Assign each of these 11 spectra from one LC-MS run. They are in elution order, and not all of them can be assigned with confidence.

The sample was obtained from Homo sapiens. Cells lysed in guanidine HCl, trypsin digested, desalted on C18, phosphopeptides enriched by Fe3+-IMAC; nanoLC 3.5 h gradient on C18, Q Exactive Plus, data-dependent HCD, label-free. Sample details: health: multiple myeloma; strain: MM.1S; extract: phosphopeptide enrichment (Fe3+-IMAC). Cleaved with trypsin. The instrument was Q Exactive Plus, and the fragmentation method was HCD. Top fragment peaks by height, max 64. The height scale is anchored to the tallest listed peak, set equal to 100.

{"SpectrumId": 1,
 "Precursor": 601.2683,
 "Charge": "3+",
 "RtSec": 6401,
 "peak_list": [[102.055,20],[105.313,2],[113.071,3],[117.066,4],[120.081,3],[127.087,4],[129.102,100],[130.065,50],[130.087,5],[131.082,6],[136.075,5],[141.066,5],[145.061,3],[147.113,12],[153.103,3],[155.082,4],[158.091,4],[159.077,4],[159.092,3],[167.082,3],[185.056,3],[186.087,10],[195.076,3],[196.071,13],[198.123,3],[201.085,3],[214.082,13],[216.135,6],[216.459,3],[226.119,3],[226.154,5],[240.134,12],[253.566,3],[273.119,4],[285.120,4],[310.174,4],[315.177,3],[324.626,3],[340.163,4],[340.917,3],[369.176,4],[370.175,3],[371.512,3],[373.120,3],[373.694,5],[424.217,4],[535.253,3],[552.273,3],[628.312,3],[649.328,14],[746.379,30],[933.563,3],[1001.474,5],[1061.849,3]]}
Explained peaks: {"147.113": "y1", "310.174": "y2", "424.217": "y3", "552.273": "y4", "649.328": "y5", "746.379": "y6", "373.694": "y6²⁺", "145.061": "b2", "129.102": "y1-H2O", "130.087": "y1-NH3", "535.253": "y4-NH3", "1001.474": "y8-H3PO4", "214.082": "b3-H2O", "285.120": "b4-H2O", "117.066": "a2", "273.119": "int. SAN", "340.163": "int. PQN", "136.075": "Imm-Y", "159.092": "Imm-W"}
Proposed peptide: GSSANASKWS[Phospho]PPQNYK (good, 90%)
Formula: C75H113N22O28P
Theoretical neutral mass: 1800.7832 Da

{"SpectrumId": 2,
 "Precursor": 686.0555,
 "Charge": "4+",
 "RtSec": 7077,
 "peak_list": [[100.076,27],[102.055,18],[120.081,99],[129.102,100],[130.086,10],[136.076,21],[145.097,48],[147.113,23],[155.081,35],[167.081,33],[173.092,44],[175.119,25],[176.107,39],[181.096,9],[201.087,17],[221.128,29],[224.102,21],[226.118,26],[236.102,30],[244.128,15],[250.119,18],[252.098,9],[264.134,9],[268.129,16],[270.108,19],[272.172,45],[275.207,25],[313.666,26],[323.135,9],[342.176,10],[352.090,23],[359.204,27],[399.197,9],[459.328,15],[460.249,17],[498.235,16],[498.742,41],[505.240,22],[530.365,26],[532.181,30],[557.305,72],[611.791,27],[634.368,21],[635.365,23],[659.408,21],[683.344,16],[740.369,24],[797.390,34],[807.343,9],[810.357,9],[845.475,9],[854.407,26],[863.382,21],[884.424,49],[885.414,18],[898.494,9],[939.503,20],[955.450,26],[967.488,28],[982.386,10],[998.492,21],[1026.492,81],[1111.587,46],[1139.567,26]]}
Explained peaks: {"175.119": "y1", "272.172": "y2", "359.204": "y3", "460.249": "y4", "557.305": "y5", "982.386": "y10", "173.092": "b2", "244.128": "b3", "1026.492": "b11", "1139.567": "b12", "342.176": "y3-NH3", "313.666": "y6-H3PO4²⁺", "683.344": "y7-H3PO4", "740.369": "y8-H3PO4", "797.390": "y9-H3PO4", "399.197": "y9-H3PO4²⁺", "884.424": "y10-H3PO4", "955.450": "y11-H3PO4", "155.081": "b2-H2O", "226.118": "b3-H2O", "505.240": "b11-NH3²⁺", "145.097": "a2", "1111.587": "a12", "352.090": "int. PSS[Phospho]"}
Proposed peptide: ATASPRPSSGNIPSS[Phospho]PTASGGGS[Phospho]PTSPR (fair, 70%); or ATASPRPSSGNIPS[Phospho]SPTASGGGS[Phospho]PTSPR (speculative, 20%)
The fragments leave the site open.

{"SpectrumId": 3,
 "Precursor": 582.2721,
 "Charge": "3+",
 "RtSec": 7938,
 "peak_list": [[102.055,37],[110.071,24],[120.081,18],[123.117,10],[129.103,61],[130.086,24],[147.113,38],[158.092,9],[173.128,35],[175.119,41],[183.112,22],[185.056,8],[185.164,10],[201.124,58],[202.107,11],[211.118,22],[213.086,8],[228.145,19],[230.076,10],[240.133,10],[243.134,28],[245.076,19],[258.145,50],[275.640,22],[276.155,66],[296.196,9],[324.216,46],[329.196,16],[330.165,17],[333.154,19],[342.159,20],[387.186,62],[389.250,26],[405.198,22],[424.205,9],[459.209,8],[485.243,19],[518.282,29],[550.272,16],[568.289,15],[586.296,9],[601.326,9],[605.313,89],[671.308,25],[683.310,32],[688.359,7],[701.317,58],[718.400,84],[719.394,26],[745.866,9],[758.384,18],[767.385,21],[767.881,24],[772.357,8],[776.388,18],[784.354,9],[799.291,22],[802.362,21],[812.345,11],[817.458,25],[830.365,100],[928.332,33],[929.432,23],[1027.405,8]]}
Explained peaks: {"147.113": "y1", "276.155": "y2", "405.198": "y3", "518.282": "y4", "605.313": "y5", "718.400": "y6", "817.458": "y7", "228.145": "b2", "329.196": "b3", "799.291": "b7", "928.332": "b8", "1027.405": "b9", "129.103": "y1-H2O", "130.086": "y1-NH3", "258.145": "y2-H2O", "387.186": "y3-H2O", "211.118": "b2-NH3", "485.243": "b5-H3PO4", "586.296": "b6-H3PO4", "701.317": "b7-H3PO4", "830.365": "b8-H3PO4", "929.432": "b9-H3PO4", "173.128": "int. LS-CO", "183.112": "int. LS-H2O", "201.124": "int. LS", "243.134": "int. LE", "245.076": "int. DE", "330.165": "int. SLE", "459.209": "int. SLEE", "102.055": "Imm-E"}
Proposed peptide: ARTS[Phospho]STDEVLSLEEK (tentative, 45%); or ARTSS[Phospho]TDEVLSLEEK (speculative, 35%); or ARTSST[Phospho]DEVLSLEEK (speculative, 10%); or ART[Phospho]SSTDEVLSLEEK (speculative, 5%)
The fragments leave the site open.

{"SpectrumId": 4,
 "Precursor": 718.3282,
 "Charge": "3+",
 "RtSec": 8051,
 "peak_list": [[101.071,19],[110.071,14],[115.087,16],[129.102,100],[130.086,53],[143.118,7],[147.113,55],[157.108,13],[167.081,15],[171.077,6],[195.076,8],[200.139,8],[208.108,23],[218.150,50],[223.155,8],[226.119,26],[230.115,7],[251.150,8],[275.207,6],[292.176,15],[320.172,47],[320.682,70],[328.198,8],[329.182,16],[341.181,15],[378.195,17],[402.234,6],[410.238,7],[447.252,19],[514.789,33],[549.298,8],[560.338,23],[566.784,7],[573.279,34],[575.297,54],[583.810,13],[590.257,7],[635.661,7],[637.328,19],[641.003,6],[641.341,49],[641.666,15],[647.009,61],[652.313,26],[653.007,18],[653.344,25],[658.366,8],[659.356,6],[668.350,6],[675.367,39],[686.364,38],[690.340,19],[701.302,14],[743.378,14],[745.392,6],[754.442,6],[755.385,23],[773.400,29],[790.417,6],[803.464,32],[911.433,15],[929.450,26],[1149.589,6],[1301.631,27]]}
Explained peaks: {"147.113": "y1", "218.150": "y2", "447.252": "y4", "560.338": "y5", "675.367": "y6", "803.464": "y7", "402.234": "y7²⁺", "514.789": "y9²⁺", "320.172": "b2", "129.102": "y1-H2O", "130.086": "y1-NH3", "200.139": "y2-H2O", "328.198": "y3-H2O", "329.182": "y3-NH3", "549.298": "y10-H3PO4²⁺", "573.279": "b5-H3PO4", "686.364": "b6-H3PO4", "773.400": "b7-H3PO4", "292.176": "a2", "101.071": "Imm-Q"}
Proposed peptide: RYPSS[Phospho]ISSS[Phospho]PQKDLTQAK (tentative, 55%); or RYPS[Phospho]SISSS[Phospho]PQKDLTQAK (speculative, 25%); or RYPSSIS[Phospho]SS[Phospho]PQKDLTQAK (speculative, 5%)
The fragments leave the site open.

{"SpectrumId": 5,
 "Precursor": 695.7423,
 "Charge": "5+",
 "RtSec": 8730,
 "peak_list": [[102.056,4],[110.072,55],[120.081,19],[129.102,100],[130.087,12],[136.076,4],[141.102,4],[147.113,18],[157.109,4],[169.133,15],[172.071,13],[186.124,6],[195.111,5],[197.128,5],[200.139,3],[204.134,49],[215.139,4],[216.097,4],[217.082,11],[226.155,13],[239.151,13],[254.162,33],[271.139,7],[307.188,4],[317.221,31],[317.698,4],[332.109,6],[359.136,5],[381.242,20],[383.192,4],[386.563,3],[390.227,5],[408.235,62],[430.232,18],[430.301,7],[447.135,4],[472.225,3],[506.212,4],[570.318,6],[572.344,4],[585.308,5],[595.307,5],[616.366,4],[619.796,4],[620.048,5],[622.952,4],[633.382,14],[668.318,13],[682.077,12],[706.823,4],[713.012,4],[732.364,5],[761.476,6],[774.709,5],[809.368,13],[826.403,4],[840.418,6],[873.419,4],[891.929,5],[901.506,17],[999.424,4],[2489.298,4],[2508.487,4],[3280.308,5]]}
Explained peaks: {"147.113": "y1", "204.134": "y2", "317.221": "y3", "430.301": "y4", "901.506": "y8", "891.929": "y16²⁺", "254.162": "b2", "506.212": "b4", "430.232": "b7²⁺", "129.102": "y1-H2O", "130.087": "y1-NH3", "186.124": "y2-H2O", "809.368": "y15-H2O²⁺", "307.188": "b3-H2O", "408.235": "b4-H3PO4", "633.382": "b6-H3PO4", "761.476": "b7-H3PO4", "381.242": "b7-H3PO4²⁺", "572.344": "b11-H3PO4²⁺", "169.133": "int. PV-CO", "197.128": "int. PV", "215.139": "int. TI", "216.097": "int. SQ", "226.155": "int. PK", "359.136": "int. PC[Carbamidomethyl]T", "383.192": "int. PVGE", "472.225": "int. PC[Carbamidomethyl]TI", "585.308": "int. PC[Carbamidomethyl]TII", "102.056": "Imm-E", "110.072": "Imm-H", "120.081": "Imm-F"}
Proposed peptide: RPAT[Phospho]PKKPVGEVHSQFSTGHANS[Phospho]PC[Carbamidomethyl]TIIIGK (fair, 70%); or RPAT[Phospho]PKKPVGEVHSQFS[Phospho]TGHANSPC[Carbamidomethyl]TIIIGK (speculative, 10%)
The fragments leave the site open.

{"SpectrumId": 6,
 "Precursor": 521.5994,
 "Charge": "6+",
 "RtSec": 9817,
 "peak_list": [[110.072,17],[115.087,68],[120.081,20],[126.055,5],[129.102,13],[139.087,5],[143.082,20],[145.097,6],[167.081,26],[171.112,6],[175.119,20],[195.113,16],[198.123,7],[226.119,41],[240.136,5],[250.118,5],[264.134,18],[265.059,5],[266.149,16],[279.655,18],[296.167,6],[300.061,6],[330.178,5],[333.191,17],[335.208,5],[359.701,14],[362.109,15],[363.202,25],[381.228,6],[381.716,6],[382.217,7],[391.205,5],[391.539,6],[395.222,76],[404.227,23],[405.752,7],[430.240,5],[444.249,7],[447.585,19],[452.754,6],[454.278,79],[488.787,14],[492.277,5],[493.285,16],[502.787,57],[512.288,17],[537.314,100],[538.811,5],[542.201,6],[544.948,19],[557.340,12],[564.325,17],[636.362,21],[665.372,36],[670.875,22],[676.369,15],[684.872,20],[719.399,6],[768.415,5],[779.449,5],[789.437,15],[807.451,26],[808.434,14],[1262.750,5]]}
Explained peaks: {"175.119": "y1", "557.340": "y5", "405.752": "y7²⁺", "454.278": "y8²⁺", "391.205": "y10³⁺", "143.082": "b2", "807.451": "b9", "404.227": "b9²⁺", "452.754": "b10²⁺", "488.787": "y9-H3PO4²⁺", "537.314": "y10-H3PO4²⁺", "636.362": "y12-H3PO4²⁺", "226.119": "b3-H2O", "359.701": "b8-H2O²⁺", "789.437": "b9-H2O", "395.222": "b9-H2O²⁺", "492.277": "b11-H2O²⁺", "115.087": "a2", "779.449": "a9", "195.113": "int. PP", "265.059": "int. PS[Phospho]", "266.149": "int. PPA", "362.109": "int. PPS[Phospho]", "363.202": "int. PPAP", "391.539": "y10³⁺ isotope"}
Proposed peptide: AATAARPPAPPPAPQPPS[Phospho]PTPS[Phospho]PPRPTLAR (fair, 80%)

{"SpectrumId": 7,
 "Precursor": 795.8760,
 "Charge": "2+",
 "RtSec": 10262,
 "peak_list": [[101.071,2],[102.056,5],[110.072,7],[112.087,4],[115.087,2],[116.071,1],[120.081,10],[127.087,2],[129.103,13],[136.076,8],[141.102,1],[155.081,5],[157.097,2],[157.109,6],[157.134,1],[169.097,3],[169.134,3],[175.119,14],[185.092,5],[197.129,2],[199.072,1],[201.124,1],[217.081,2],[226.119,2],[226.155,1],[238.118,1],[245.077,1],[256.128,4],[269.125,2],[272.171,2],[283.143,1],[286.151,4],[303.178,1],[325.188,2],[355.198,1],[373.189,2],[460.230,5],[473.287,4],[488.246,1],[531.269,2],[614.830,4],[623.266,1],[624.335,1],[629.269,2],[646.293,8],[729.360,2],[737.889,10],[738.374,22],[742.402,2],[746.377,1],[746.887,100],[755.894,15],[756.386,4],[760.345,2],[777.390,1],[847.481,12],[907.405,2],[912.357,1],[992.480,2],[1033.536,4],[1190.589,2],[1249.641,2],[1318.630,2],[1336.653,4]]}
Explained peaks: {"175.119": "y1", "303.178": "y2", "473.287": "y4", "847.481": "y7", "1033.536": "y9", "157.109": "y1-H2O", "286.151": "y2-NH3", "1249.641": "y11-H3PO4", "1336.653": "y12-H3PO4", "460.230": "b4-H3PO4", "531.269": "b5-H3PO4", "646.293": "b6-H3PO4", "760.345": "b7-H3PO4", "907.405": "b8-H3PO4", "1190.589": "b11-H3PO4", "746.887": "prec-H3PO4²⁺", "101.071": "Imm-Q", "112.087": "Imm-R-NH3", "120.081": "Imm-F"}
Proposed peptide: RSFS[Phospho]ADNFIGIQR (good, 90%); or RS[Phospho]FSADNFIGIQR (speculative, 10%)
The fragments leave the site open.
Formula: C66H104N21O23P
Theoretical neutral mass: 1589.7352 Da

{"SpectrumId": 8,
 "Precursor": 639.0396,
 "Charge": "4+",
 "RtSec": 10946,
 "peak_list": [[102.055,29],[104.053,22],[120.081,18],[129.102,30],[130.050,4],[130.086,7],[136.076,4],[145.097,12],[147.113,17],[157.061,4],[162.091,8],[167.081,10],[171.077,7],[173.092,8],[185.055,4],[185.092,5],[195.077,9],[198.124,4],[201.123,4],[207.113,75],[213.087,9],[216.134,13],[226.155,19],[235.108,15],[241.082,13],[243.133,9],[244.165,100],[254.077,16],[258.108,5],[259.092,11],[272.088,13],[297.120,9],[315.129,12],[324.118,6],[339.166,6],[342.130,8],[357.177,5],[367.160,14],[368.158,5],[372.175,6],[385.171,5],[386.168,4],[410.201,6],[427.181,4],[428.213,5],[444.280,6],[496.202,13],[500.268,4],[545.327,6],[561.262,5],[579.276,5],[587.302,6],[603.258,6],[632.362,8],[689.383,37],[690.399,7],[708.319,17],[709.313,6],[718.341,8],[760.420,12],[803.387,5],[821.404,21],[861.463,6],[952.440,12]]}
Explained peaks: {"147.113": "y1", "244.165": "y2", "444.280": "y4", "545.327": "y5", "632.362": "y6", "689.383": "y7", "760.420": "y8", "861.463": "y9", "235.108": "b2", "579.276": "b5", "708.319": "b6", "821.404": "b7", "952.440": "b8", "129.102": "y1-H2O", "130.086": "y1-NH3", "226.155": "y2-H2O", "561.262": "b5-H2O", "803.387": "b7-H2O", "207.113": "a2", "145.097": "int. TA-CO", "173.092": "int. TA", "198.124": "int. SK-H2O", "201.123": "int. SI", "216.134": "int. SK", "241.082": "int. EE-H2O", "243.133": "int. EL", "259.092": "int. EE", "372.175": "int. EEL", "500.268": "int. KEEL", "102.055": "Imm-E", "104.053": "Imm-M", "120.081": "Imm-F"}
Proposed peptide: SFSKEELMSS[Phospho]DLEETAGSTSIPK (tentative, 60%); or SFSKEELMS[Phospho]SDLEETAGSTSIPK (speculative, 35%)
The fragments leave the site open.

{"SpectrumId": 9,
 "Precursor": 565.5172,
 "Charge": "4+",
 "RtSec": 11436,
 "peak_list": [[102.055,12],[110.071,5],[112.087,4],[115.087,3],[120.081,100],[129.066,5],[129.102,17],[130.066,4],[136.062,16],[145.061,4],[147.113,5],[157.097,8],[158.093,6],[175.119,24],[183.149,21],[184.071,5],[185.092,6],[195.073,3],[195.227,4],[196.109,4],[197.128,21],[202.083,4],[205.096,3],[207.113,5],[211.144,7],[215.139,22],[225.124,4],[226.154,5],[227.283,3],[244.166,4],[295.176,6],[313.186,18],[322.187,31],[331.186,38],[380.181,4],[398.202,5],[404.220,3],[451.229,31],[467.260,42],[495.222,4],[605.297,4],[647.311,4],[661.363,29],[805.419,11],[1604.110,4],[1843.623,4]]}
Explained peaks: {"175.119": "y1", "322.187": "y2", "451.229": "y3", "661.363": "y5", "331.186": "y5²⁺", "805.419": "y7", "158.093": "y1-NH3", "225.124": "b2-H2O", "605.297": "b11-H3PO4²⁺", "102.055": "a1", "215.139": "a2", "145.061": "int. GS", "157.097": "int. SP-CO", "183.149": "int. PL-CO", "184.071": "int. SN-H2O", "185.092": "int. SP", "202.083": "int. SN", "205.096": "int. FG", "211.144": "int. PL", "112.087": "Imm-R-NH3", "120.081": "Imm-F"}
Proposed peptide: ELSNS[Phospho]PLRENSFGSPLEFR (fair, 65%); or ELS[Phospho]NSPLRENSFGSPLEFR (speculative, 15%); or ELSNSPLRENS[Phospho]FGSPLEFR (speculative, 5%)
The fragments leave the site open.

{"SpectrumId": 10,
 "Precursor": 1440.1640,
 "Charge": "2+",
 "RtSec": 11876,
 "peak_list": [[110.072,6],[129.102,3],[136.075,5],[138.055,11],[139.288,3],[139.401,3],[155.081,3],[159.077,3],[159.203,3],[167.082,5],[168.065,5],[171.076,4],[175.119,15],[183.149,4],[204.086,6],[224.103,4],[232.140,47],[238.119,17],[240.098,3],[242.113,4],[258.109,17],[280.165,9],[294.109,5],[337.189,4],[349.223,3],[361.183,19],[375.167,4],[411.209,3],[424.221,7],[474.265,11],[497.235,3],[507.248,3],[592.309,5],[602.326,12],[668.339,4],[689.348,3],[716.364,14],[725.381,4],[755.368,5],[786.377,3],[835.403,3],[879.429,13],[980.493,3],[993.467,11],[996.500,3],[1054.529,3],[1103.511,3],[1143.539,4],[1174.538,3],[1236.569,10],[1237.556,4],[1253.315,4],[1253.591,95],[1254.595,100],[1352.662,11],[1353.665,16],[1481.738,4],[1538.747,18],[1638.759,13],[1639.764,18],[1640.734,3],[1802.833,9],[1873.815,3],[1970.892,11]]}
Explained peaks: {"175.119": "y1", "232.140": "y2", "361.183": "y3", "474.265": "y4", "602.326": "y5", "716.364": "y6", "879.429": "y7", "993.467": "y8", "1253.591": "y10", "1352.662": "y11", "1236.569": "y10-NH3", "1237.556": "y22-NH3²⁺", "171.076": "b2-H2O", "258.109": "b3-H2O", "725.381": "b8-H2O", "980.493": "b11-H3PO4", "155.081": "int. GP", "159.077": "int. TG", "224.103": "int. SGP-H2O", "242.113": "int. SGP", "375.167": "int. PYN", "136.075": "Imm-Y", "1254.595": "y10 isotope", "1353.665": "y11 isotope"}
Proposed peptide: TSSISGPLS[Phospho]PAYTGQVPYNYNQLEGR (tentative, 50%); or TSSIS[Phospho]GPLSPAYTGQVPYNYNQLEGR (speculative, 15%); or T[Phospho]SSISGPLSPAYTGQVPYNYNQLEGR (speculative, 10%); or TS[Phospho]SISGPLSPAYTGQVPYNYNQLEGR (speculative, 5%)
The fragments leave the site open.

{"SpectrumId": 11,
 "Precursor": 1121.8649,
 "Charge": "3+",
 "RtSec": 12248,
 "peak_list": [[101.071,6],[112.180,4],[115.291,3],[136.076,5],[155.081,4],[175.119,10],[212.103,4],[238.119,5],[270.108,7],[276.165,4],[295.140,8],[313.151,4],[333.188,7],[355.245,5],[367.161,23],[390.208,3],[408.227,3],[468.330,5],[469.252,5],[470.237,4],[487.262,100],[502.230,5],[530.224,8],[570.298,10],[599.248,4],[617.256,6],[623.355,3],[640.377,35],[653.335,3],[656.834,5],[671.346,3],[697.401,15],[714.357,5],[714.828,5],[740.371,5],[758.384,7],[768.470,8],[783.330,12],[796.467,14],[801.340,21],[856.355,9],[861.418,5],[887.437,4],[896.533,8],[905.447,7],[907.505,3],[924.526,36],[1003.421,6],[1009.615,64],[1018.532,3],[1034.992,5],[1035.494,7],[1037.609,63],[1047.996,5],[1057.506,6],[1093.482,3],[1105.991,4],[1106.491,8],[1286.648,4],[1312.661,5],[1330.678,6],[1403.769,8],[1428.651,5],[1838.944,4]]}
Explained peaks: {"175.119": "y1", "276.165": "y2", "333.188": "y3", "390.208": "y4", "487.262": "y5", "856.355": "y8", "1003.421": "y9", "1428.651": "y14", "714.828": "y14²⁺", "355.245": "b3", "468.330": "b4", "640.377": "b6", "697.401": "b7", "796.467": "b8", "924.526": "b9", "1037.609": "b10", "1403.769": "b14", "469.252": "y5-H2O", "470.237": "y5-NH3", "570.298": "y6-H3PO4", "671.346": "y7-H3PO4", "758.384": "y8-H3PO4", "905.447": "y9-H3PO4", "1018.532": "y10-H3PO4", "1330.678": "y14-H3PO4", "623.355": "b6-NH3", "907.505": "b9-NH3", "768.470": "a8", "896.533": "a9", "1009.615": "a10", "155.081": "int. PG", "212.103": "int. PGG", "270.108": "int. PGD", "313.151": "int. PGGT", "367.161": "int. PPGD", "530.224": "int. PPGDY", "617.256": "int. PPGDYS", "101.071": "Imm-Q", "136.076": "Imm-Y"}
Proposed peptide: RVVLGDGVQLPPGDYSTT[Phospho]PGGTLFSTT[Phospho]PGGTR (tentative, 45%); or RVVLGDGVQLPPGDYS[Phospho]TTPGGTLFSTT[Phospho]PGGTR (speculative, 30%); or RVVLGDGVQLPPGDYST[Phospho]TPGGTLFSTT[Phospho]PGGTR (speculative, 10%); or RVVLGDGVQLPPGDY[Phospho]STTPGGTLFSTT[Phospho]PGGTR (speculative, 5%)
The fragments leave the site open.